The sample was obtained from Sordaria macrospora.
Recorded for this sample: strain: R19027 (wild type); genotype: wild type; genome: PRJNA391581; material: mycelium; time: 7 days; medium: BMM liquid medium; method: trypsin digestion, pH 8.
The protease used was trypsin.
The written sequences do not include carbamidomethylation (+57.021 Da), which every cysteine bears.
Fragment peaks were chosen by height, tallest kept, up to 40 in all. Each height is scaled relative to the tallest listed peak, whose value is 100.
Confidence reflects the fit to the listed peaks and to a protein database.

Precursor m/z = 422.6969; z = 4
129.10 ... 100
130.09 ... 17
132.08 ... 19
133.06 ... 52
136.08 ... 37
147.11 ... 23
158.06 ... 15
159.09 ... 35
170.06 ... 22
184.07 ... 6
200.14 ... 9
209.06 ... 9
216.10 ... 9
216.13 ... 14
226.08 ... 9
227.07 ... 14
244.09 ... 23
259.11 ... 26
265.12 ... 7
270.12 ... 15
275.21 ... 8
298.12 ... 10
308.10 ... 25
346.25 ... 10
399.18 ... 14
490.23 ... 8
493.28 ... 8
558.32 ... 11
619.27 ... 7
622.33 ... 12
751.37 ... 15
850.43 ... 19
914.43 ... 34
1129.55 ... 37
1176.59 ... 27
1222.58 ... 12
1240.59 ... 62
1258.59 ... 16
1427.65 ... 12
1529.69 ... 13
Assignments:
y1 +K	147.11
y2 +K	275.21
y3 +A	346.25
y4 +M[Oxidation]	493.28
y5 +E	622.33
y6 +E	751.37
y7 +Y	914.43
y9 +SK	1129.55
y10 +E	1258.59
b2 +DQ	244.09
y1-18	129.10
y1-17	130.09
y5-64	558.32
y7-64	850.43
y10-18	1240.59
y11-17	1427.65
b2-18	226.08
b2-17	227.07
a2	216.10
int(AK)	200.14
int(SK)	216.13
Y immonium	136.08
W immonium	159.09
First choice: DQWESKYEEM[Oxidation]AKK
Conf.: very strong
Other possibilities: none
Monoisotopic mass: 1686.7559 Da
Precursor error: +1.5 ppm
Bond coverage: 10 of 12
Observed mass: 1686.758 Da